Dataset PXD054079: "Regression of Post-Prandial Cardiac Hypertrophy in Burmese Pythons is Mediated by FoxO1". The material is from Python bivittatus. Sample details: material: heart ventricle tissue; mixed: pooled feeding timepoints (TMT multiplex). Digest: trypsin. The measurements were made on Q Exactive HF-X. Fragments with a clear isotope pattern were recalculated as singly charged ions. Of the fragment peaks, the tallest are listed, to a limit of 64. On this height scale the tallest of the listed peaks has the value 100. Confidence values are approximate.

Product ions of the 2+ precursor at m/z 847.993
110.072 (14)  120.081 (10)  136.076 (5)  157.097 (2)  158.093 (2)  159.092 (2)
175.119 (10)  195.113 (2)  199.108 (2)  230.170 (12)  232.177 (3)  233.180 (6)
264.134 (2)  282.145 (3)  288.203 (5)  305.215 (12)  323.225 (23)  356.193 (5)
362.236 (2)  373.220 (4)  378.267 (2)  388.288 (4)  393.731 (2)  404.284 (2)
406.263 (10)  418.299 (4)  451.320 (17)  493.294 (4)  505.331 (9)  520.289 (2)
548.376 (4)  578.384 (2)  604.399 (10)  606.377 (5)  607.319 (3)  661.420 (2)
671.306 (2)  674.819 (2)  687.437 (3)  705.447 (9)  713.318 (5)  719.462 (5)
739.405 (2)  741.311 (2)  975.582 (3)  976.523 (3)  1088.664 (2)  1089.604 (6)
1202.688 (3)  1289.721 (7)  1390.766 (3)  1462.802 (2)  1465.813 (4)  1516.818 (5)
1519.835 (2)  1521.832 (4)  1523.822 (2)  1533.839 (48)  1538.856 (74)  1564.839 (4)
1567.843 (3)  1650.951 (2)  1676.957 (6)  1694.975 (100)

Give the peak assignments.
{"y1": 175.12, "y3": 373.22, "y4": 520.29, "y5": 607.32, "y8": 976.52, "y9": 1089.60, "y10": 1202.69, "y11": 1289.72, "b1": 406.26, "b2": 493.29, "b3": 606.38, "b4": 719.46, "b6": 975.58, "b7": 1088.66, "y1-NH3": 158.09, "y3-NH3": 356.19, "a1": 378.27, "a3": 578.38, "prec": 1694.98, "Imm-F": 120.08, "tag ion": 305.22}

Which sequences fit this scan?
[TMTpro]-TSILQQLSFPTR (0.99)

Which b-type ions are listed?
b1, b2, b3, b4, b6 and b7.

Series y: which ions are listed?
y1, y3, y4, y5, y8, y9, y10 and y11.

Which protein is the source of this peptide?
Membrane-bound transcription factor site-2 protease (MBTPS2, A0A9F2R6N4), residues 287 to 298.